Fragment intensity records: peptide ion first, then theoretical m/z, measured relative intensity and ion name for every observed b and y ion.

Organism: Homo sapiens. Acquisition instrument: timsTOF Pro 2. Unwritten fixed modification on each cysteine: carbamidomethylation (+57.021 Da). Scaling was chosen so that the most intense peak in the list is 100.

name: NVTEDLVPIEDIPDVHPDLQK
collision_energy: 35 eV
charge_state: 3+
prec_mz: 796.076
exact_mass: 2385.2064
mz_array: [214.119, 388.255, 524.775, 559.236, 581.317, 600.335, 638.830, 672.320, 703.352, 737.394, 771.388, 808.420, 836.462, 857.954, 951.489, 972.010, 981.525, 1036.531, 1048.542, 1087.055, 1161.626, 1225.595, 1276.653, 1615.833]
intensity_array: [54, 16, 78, 22, 11, 71, 62, 12, 22, 31, 27, 100, 33, 26, 10, 37, 29, 53, 31, 65, 9, 14, 22, 22]
label: ["b2", "y3", "y9(2+)", "b5", "y10(2+)", "y5", "y11(2+)", "b6", "y12(2+)", "y6", "b7", "y14(2+)", "y7", "y15(2+)", "y8", "y17(2+)", "b9", "y18(2+)", "y9", "y19(2+)", "y10", "b11", "y11", "y14"]

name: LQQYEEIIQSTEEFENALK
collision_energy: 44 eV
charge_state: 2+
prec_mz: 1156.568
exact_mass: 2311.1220
mz_array: [370.208, 445.277, 533.272, 574.320, 662.314, 721.388, 791.357, 850.430, 904.441, 979.473, 1017.525, 1145.584, 1167.553, 1232.616, 1295.611, 1408.695, 1650.822]
intensity_array: [97, 54, 56, 44, 37, 42, 48, 40, 18, 28, 100, 37, 38, 44, 46, 36, 35]
label: ["b3", "y4", "b4", "y5", "b5", "y6", "b6", "y7", "b7", "y8", "b8", "b9", "y10", "b10", "y11", "y12", "y14"]

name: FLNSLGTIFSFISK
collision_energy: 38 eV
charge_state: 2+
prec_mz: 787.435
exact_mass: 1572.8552
mz_array: [234.145, 261.160, 375.203, 462.235, 581.329, 728.398, 733.388, 841.482, 846.472, 999.551, 1112.635, 1199.667, 1313.710, 1426.794]
intensity_array: [100, 79, 54, 37, 58, 39, 22, 22, 48, 8, 47, 23, 17, 39]
label: ["y2", "b2", "b3", "b4", "y5", "y6", "b7", "y7", "b8", "y9", "y10", "y11", "y12", "y13"]

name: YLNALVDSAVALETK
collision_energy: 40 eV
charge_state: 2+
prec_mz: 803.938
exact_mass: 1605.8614
mz_array: [277.155, 377.203, 391.198, 462.235, 561.324, 575.319, 660.393, 674.387, 731.430, 818.462, 933.489, 1032.557, 1145.641, 1216.678, 1230.673, 1330.721]
intensity_array: [82, 13, 35, 87, 59, 66, 50, 78, 62, 54, 31, 59, 100, 55, 70, 27]
label: ["b2", "y3", "b3", "b4", "y5", "b5", "y6", "b6", "y7", "y8", "y9", "y10", "y11", "y12", "b12", "y13"]

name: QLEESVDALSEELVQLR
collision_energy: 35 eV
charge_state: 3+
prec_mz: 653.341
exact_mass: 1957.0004
mz_array: [288.203, 500.235, 515.330, 587.267, 628.414, 686.336, 757.457, 794.415, 801.362, 872.400, 886.499, 973.531, 985.484, 1086.615, 1157.652, 1201.558]
intensity_array: [46, 35, 43, 28, 82, 6, 78, 42, 100, 32, 67, 78, 20, 18, 36, 17]
label: ["y2", "b4", "y4", "b5", "y5", "b6", "y6", "y14(2+)", "b7", "b8", "y7", "y8", "b9", "y9", "y10", "b11"]

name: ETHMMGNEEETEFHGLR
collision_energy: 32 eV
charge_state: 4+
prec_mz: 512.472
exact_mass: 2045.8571
mz_array: [241.645, 315.180, 345.224, 368.156, 482.283, 499.197, 559.267, 629.352, 630.237, 687.259, 783.298, 801.302, 859.442]
intensity_array: [71, 95, 69, 100, 57, 59, 17, 75, 21, 19, 25, 38, 46]
label: ["y4(2+)", "y5(2+)", "y3", "b3", "y4", "b4", "y9(2+)", "y5", "b5", "b6", "b13(2+)", "b7", "y7"]

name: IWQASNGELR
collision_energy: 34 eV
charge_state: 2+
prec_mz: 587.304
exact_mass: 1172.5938
mz_array: [288.203, 300.171, 474.267, 499.266, 588.310, 675.342, 700.341, 746.379, 874.438, 1060.517]
intensity_array: [100, 26, 51, 77, 59, 50, 41, 80, 63, 42]
label: ["y2", "b2", "y4", "b4", "y5", "y6", "b6", "y7", "y8", "y9"]